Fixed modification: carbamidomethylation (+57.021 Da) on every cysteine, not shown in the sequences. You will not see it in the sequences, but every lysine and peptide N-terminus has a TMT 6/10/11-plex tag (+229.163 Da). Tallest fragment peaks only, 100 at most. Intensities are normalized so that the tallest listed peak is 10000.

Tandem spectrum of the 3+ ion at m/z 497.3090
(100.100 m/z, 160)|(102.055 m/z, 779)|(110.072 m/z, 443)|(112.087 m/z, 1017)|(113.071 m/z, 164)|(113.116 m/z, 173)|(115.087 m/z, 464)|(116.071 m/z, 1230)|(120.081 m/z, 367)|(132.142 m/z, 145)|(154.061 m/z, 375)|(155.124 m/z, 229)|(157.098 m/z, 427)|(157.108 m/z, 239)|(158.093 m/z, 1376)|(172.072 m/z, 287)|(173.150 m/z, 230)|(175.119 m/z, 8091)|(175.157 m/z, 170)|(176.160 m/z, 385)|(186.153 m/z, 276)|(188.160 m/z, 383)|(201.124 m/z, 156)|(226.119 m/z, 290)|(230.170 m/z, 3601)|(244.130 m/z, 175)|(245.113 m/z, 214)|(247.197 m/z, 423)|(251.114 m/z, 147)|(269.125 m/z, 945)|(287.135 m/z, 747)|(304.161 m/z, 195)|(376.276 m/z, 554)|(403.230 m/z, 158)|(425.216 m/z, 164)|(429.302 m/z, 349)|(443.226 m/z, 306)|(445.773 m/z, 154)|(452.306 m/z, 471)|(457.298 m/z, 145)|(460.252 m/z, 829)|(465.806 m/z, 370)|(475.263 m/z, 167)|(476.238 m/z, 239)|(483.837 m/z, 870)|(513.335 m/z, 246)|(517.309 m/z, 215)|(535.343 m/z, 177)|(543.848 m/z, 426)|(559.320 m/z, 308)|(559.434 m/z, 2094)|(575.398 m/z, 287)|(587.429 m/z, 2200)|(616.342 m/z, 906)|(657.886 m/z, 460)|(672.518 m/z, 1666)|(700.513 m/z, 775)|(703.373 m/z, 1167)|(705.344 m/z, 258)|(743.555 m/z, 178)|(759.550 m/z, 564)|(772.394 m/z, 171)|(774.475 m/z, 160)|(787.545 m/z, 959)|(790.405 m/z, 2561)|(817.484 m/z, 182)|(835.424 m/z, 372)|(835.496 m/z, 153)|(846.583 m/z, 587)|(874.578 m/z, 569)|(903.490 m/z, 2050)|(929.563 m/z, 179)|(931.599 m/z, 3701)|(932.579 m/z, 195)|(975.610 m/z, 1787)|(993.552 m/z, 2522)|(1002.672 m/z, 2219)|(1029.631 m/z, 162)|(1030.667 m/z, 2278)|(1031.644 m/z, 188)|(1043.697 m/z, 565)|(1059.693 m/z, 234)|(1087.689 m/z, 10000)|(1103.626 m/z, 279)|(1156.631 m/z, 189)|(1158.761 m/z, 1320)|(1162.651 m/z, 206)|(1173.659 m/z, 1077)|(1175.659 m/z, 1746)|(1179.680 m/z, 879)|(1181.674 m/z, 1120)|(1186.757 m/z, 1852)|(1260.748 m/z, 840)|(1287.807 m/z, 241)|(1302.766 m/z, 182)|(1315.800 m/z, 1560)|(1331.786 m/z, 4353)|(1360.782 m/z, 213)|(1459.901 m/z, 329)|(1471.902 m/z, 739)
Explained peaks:
- 175.119: y1
- 304.161: y2
- 403.230: y3
- 460.252: y4
- 559.320: y5
- 616.342: y6
- 703.373: y7
- 790.405: y8
- 903.490: y9
- 587.429: b1
- 700.513: b2
- 787.545: b3
- 874.578: b4
- 931.599: b5
- 1030.667: b6
- 1087.689: b7
- 1186.757: b8
- 1315.800: b9
- 157.108: y1-H2O
- 158.093: y1-NH3
- 287.135: y2-NH3
- 443.226: y4-NH3
- 772.394: y8-H2O
- 457.298: b5-H2O++
- 535.343: b7-H2O++
- 559.434: a1
- 672.518: a2
- 759.550: a3
- 846.583: a4
- 1002.672: a6
- 1059.693: a7
- 1158.761: a8
- 1287.807: a9
- 157.098: int(GV)
- 201.124: int(IS)
- 226.119: int(SGV-H2O)
- 244.130: int(SGV)
- 102.055: immonium E
- 112.087: immonium R-NH3
- 230.170: intact tag
ID: KISSGVGVER (prob. 99%)
Monoisotopic mass: 1488.9030 Da
Share of listed intensity explained: 65%
Backbone bonds with an ion: 9 of 9
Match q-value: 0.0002
Organism: Staphylococcus aureus
Order not fixed by the main ion series: none

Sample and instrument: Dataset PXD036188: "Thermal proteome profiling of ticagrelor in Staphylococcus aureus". The biological material was derived from Staphylococcus aureus. The protein sample was treated with trypsin for digestion. Instrument for these spectra: Q Exactive.